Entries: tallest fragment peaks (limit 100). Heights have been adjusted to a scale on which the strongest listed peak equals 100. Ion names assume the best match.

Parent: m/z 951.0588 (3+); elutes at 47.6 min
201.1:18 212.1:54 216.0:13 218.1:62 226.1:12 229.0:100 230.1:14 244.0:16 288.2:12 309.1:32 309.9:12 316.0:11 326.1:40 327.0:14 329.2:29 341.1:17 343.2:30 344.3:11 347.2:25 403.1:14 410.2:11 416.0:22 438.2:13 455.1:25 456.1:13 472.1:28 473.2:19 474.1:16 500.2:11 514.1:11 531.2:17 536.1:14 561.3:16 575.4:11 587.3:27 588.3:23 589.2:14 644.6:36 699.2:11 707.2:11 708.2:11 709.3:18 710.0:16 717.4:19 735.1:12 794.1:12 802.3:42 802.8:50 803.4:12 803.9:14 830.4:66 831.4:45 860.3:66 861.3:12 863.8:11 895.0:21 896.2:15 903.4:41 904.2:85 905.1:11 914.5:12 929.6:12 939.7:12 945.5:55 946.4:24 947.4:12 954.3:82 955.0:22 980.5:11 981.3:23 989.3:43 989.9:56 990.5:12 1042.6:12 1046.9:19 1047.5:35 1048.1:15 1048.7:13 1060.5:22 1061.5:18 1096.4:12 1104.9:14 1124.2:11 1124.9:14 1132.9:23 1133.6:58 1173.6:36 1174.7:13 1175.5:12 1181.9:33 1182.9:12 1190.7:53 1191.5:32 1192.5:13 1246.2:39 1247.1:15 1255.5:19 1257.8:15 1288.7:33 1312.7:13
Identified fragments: no ion series assigned
Peptide: none found
Precursor neutral mass: 2850.155 Da

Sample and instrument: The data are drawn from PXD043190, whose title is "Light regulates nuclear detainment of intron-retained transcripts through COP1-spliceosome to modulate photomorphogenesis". Biological source: Arabidopsis thaliana. Sample details: genotype: DCS5 overexpression (YFP tag); treatment: immunoprecipitation bait DCS5 (YFP tag). Digestion of the proteins employed trypsin. Acquisition: HCD on Orbitrap Fusion. MS2 resolution: low (0.5 m/z tolerance).